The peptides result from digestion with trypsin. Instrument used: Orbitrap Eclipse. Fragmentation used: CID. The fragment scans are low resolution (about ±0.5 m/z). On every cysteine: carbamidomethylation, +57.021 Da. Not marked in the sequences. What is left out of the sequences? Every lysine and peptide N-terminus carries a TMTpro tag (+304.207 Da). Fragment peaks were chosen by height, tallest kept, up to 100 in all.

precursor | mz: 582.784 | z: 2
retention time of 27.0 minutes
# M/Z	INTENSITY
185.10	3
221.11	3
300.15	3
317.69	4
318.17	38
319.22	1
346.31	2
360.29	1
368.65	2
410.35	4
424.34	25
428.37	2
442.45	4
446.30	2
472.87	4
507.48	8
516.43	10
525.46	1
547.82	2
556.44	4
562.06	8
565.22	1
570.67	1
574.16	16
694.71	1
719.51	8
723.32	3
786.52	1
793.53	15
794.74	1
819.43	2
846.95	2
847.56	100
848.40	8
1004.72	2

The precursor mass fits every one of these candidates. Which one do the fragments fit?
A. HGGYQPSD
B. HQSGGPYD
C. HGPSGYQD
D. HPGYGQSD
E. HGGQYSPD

Option A: HGGYQPSD.

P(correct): 99%
Fragment annotation: 221.11 is y2, 300.15 is y3-H2O, 318.17 is y3, 424.34 is b5^2, 442.45 is b1, 472.87 is b6^2, 507.48 is b7-H2O^2, 516.43 is b7^2, 556.44 is b3, 574.16 is p-H2O^2, 719.51 is b4, 723.32 is y7, 847.56 is b5, 848.40 is b5 M+1